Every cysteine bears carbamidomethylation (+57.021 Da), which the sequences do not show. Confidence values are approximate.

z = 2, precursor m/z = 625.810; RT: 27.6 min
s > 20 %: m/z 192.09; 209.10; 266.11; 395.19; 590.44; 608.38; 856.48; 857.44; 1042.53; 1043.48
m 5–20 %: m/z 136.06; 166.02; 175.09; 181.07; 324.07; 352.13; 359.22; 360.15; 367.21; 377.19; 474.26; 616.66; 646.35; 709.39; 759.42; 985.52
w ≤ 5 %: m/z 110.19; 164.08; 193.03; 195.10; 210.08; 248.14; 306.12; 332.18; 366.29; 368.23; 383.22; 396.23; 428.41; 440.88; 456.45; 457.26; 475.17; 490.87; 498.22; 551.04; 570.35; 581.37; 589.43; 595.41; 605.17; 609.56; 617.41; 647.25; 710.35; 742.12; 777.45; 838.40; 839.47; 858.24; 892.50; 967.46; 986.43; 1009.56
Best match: AHGEPLGDDAIR
Estimated probability: 99%
Modified residues: none | Monoisotopic mass: 1249.6051 Da | Observed mass: 1249.605 Da | Residues the ladder does not order: P5-L6, G7-D9, A10-I11
Identified fragments:
175.09: y1
359.22: y3
646.35: y6
856.48: y8
985.52: y9
1042.53: y10
590.44: y11^2+
209.10: b2
266.11: b3
395.19: b4
892.50: b9
838.40: y8-H2O
967.46: y9-H2O
192.09: b2-NH3
248.14: b3-H2O
377.19: b4-H2O
181.07: a2
367.21: a4
474.26: y4 or b5-H2O
616.66: precursor-H2O^2+
110.19: imm(H)
396.23: b4 M+1
647.25: y6 M+1
857.44: y8 M+1
986.43: y9 M+1
1043.48: y10 M+1

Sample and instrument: The study covers Rhizobium sp. Leaf68 and Sphingomonas sp. Leaf257. Proteins were subjected to digestion with trypsin. Setup: Orbitrap Fusion, HCD. Fragment m/z values are accurate only to about 0.5.